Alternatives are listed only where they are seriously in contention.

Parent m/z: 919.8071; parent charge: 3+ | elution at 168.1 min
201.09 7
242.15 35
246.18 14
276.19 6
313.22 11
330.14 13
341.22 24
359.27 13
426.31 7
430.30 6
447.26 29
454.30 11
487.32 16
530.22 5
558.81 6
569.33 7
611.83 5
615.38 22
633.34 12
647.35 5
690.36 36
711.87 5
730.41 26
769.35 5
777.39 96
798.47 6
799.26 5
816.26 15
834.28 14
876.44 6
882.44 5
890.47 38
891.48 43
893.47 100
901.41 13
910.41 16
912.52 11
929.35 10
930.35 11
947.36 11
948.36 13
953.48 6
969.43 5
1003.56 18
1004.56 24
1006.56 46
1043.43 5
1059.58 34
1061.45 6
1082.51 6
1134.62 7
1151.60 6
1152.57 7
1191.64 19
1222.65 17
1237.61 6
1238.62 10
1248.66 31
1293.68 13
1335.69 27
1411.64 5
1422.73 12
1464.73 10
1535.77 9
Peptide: AGIVLDKTNFYAESGGQIYDQGALVK - very high
Modifications: none
Formula: C124H193N31O40
Error: -1.0 ppm
Identified fragments: 893.47 = y8, 1006.56 = y9, 242.15 = b3, 1059.58 = b10, 1248.66 = y12, 1335.69 = y13, 730.41 = y7, 341.22 = b4, 615.38 = y6, 1191.64 = y11, 1222.65 = b11, 487.32 = y5, 246.18 = y2, 1293.68 = b12, 330.14 = int. SGGQ, 359.27 = y3, 1422.73 = b13, 454.30 = b5, 313.22 = a4, 912.52 = b9, 1464.73 = y14, 1535.77 = y15, 1152.57 = y21++, 1134.62 = y10, 426.31 = a5, 201.09 = int. AE, 569.33 = b6, 798.47 = b8, 558.81 = y10-H2O++, 430.30 = y4, 876.44 = b17++, 711.87 = b13++, 611.83 = b11++, 647.35 = b12++

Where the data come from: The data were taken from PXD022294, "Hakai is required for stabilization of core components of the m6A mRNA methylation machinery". Sample: Drosophila melanogaster. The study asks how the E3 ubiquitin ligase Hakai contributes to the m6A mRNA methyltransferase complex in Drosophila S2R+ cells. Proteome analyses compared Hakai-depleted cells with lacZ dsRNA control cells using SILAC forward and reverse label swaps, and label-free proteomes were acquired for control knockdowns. Experimental condition: strain: S2R+; material: cells; genotype: control knockdown (lacZ dsRNA). Proteolysis: trypsin. The measurements used Q Exactive Plus as the mass spectrometer and HCD for fragmentation.